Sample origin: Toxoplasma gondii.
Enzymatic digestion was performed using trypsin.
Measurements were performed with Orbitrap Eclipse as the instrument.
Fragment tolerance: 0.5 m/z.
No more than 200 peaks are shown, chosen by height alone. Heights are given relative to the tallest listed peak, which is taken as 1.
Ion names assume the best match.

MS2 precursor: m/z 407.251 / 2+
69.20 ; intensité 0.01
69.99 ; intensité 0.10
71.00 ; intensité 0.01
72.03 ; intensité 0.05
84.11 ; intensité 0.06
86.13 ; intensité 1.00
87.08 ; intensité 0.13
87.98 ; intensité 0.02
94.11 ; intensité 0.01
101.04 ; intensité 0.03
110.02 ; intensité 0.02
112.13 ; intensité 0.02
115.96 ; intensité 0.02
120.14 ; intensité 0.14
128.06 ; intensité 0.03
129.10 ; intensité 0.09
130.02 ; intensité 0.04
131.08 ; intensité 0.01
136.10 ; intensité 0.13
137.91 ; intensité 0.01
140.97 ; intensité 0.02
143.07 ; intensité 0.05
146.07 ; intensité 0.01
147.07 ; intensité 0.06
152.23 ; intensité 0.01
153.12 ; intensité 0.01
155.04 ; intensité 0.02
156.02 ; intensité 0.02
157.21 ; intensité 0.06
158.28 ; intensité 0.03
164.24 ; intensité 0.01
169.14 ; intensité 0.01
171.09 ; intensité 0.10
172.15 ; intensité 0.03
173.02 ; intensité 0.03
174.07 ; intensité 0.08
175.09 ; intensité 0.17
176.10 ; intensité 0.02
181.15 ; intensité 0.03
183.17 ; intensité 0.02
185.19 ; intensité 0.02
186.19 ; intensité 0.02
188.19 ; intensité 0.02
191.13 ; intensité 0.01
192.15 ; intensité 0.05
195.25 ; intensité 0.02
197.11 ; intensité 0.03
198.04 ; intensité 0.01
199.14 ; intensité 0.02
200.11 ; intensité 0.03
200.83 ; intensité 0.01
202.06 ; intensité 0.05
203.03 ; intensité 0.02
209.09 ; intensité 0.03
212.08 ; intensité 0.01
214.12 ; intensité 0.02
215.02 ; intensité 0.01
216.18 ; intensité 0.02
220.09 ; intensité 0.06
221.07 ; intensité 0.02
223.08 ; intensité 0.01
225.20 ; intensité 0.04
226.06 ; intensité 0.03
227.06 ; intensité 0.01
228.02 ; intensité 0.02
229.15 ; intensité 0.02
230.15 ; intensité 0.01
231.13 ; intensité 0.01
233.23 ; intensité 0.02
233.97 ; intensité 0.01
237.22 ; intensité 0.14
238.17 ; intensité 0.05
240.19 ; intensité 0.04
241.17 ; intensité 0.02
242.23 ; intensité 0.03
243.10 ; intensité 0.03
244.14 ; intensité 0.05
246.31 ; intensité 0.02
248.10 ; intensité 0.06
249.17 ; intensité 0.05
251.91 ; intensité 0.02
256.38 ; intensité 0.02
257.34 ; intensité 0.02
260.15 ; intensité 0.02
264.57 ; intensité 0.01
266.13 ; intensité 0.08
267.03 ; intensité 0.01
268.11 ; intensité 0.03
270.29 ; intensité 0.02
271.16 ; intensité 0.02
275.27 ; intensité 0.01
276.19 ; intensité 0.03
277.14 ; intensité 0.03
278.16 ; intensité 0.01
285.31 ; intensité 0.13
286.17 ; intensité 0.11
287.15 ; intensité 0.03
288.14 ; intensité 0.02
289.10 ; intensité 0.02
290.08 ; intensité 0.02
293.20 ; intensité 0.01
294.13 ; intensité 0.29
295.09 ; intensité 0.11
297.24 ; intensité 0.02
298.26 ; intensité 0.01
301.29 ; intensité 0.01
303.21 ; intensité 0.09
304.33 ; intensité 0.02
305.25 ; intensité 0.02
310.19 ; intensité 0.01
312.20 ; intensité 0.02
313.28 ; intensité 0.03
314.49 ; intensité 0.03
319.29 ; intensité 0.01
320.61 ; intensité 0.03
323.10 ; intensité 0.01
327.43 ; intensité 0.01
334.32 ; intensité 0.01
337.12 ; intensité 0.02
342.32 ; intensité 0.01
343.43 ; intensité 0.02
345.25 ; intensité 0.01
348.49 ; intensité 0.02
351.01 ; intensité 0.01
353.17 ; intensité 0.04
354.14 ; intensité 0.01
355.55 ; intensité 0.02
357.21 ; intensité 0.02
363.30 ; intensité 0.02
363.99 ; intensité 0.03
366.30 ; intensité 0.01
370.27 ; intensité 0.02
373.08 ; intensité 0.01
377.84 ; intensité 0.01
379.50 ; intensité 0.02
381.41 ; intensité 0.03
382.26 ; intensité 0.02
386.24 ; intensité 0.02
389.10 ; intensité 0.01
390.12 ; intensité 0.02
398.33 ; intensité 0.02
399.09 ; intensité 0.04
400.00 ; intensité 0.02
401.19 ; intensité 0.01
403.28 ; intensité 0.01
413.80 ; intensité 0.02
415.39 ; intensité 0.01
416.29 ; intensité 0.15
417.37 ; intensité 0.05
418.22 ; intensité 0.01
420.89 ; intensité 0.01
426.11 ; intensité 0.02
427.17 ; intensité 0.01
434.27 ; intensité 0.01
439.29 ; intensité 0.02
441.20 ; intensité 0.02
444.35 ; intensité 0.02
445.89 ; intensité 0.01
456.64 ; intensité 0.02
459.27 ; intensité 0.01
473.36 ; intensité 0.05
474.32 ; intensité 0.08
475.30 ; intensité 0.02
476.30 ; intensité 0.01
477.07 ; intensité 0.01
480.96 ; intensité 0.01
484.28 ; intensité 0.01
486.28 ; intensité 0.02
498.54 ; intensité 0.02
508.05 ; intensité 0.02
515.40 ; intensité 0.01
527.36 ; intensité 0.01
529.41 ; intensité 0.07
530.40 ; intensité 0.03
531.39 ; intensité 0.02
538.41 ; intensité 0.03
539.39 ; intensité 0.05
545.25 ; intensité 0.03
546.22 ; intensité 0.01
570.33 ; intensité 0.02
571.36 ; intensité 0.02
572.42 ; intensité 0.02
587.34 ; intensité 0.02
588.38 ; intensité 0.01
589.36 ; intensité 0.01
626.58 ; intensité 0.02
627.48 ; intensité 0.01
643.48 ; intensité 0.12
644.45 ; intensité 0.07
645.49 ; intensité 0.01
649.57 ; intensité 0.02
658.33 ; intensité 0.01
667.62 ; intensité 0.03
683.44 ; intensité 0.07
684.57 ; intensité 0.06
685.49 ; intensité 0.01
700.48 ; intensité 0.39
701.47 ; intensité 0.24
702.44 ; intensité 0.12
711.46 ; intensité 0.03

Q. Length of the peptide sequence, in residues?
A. Length: 7 residues.

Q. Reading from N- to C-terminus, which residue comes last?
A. Arginine, R.

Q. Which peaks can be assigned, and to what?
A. [(171.09, "b2"), (175.09, "y1"), (285.31, "b3"), (303.21, "y2"), (416.29, "y3"), (417.37, "y3 isotope"), (529.41, "y4"), (530.40, "y4 isotope"), (643.48, "y5"), (683.44, "y6-NH3"), (700.48, "y6")]

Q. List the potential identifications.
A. IGNLLQR (99%)

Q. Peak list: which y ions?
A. y1, y2, y3, y4, y5 and y6.

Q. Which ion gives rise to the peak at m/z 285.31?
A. That peak, m/z 285.31, is b3: the first 3 residues (IGN), charge 1+.